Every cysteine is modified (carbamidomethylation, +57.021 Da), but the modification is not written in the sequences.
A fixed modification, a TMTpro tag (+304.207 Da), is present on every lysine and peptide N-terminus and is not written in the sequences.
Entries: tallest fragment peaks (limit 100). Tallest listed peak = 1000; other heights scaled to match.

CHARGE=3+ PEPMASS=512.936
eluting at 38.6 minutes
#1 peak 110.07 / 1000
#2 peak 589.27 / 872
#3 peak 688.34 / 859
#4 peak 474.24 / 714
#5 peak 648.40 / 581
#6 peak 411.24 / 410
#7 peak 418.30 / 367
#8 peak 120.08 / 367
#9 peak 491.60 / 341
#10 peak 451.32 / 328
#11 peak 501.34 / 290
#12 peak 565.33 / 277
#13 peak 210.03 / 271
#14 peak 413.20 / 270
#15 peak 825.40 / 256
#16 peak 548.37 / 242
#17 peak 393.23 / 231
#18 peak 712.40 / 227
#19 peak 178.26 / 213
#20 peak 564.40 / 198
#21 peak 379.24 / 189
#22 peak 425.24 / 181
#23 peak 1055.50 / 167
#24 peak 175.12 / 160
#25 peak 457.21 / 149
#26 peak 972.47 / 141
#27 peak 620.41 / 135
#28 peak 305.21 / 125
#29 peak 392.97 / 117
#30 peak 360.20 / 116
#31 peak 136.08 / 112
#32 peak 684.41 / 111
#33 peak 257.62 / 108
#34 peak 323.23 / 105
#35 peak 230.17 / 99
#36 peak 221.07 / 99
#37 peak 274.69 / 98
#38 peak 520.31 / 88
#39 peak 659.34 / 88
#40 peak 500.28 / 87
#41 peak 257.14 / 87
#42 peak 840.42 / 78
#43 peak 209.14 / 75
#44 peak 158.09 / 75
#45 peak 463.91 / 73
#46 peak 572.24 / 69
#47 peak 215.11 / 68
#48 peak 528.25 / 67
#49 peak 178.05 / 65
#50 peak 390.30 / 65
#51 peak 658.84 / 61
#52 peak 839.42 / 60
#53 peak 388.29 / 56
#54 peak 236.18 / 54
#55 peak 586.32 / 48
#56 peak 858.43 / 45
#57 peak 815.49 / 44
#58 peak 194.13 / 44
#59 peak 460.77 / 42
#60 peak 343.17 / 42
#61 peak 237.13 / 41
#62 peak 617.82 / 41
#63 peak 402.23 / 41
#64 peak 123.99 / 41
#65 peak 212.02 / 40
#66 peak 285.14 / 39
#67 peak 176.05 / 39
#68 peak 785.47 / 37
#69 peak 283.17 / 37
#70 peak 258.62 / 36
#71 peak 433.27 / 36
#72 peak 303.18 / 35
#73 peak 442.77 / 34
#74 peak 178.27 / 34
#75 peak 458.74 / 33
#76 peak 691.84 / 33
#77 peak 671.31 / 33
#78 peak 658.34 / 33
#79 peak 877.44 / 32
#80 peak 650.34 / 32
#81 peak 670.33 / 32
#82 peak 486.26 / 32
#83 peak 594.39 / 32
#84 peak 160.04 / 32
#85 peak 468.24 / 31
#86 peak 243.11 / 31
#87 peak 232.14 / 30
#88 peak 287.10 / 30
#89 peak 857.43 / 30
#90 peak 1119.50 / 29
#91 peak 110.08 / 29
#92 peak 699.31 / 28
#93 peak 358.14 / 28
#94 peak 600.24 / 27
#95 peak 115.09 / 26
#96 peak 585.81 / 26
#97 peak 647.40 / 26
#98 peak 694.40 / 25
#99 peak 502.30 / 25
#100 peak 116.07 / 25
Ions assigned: y1 (175.12); y2 (232.14); y3 (303.18); y4 (360.20); y5 (474.24); y6 (589.27); y7 (688.34); y8 (825.40); y8(2+) (413.20); y9 (972.47); y10 (1119.50); b1 (418.30); b2 (565.33); b3 (712.40); b4(2+) (425.24); b8(2+) (617.82); y1-NH3 (158.09); y2-NH3 (215.11); y4-NH3 (343.17); y5-NH3 (457.21); y6-NH3 (572.24); y7-H2O (670.33); y7-NH3 (671.31); y10-CH4SO (1055.50); b2-CH4SO (501.34); b3-CH4SO (648.40); b3-H2O (694.40); b4-CH4SO (785.47); a1 (390.30); a3 (684.41); precursor-CH4SO(3+) (491.60); int(HV-CO) (209.14); int(HV) (237.13); int(NGA) (243.11); int(FH-CO) (257.14); int(FH) (285.14); int(DNG) (287.10); int(DNGA) (358.14); imm. H (110.07); imm. F (120.08); intact tag (305.21)
Proposed peptide: LM(ox)FHVDNGAGR - 99%
Modifications: oxidation on M2; Elemental formula: C60[13C]7H106N18[15N]2O19S; Intensity explained: 64%; Bonds covered: 10 of 10; Organism: Mus musculus; Residues whose order the peaks leave open: none

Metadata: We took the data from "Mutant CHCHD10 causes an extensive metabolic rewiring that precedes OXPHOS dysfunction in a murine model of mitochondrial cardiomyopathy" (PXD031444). The specimen is from Mus musculus. Sample details: material: heart. The enzyme used for digestion was trypsin. Mass spectrometer: Orbitrap Fusion Lumos. Fragmentation method: HCD.